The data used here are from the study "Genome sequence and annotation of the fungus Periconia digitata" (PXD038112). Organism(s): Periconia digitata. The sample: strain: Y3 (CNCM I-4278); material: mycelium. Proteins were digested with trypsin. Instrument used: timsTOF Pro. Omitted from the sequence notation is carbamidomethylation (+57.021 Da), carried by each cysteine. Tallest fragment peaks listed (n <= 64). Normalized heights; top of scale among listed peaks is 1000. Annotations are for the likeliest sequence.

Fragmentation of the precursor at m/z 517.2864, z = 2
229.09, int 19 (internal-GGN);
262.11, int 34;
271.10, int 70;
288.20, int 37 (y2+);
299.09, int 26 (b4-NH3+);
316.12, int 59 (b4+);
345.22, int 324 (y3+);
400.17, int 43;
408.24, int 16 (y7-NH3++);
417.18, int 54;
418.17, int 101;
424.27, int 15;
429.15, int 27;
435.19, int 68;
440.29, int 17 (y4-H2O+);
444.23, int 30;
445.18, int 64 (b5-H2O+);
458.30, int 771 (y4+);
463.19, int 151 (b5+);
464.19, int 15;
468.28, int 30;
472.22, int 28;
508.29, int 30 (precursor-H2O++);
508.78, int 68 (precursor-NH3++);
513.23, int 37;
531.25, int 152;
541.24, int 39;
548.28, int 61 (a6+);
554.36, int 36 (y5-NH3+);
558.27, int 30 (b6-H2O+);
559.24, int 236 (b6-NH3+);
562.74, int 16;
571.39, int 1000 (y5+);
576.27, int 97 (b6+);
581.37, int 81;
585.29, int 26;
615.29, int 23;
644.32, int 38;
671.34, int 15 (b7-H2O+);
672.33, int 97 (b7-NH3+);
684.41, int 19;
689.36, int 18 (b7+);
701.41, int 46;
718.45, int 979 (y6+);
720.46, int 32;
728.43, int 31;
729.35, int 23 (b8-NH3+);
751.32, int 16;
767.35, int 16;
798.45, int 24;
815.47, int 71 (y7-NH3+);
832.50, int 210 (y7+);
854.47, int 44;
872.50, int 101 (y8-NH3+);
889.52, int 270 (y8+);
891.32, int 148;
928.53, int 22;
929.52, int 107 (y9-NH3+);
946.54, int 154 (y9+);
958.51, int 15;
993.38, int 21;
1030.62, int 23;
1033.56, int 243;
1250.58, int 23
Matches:
* SGGNFLLGLR (secure, 99%)
Precursor mass error: -12.9 ppm; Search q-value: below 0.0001; Stretches of unproven order: L9-R10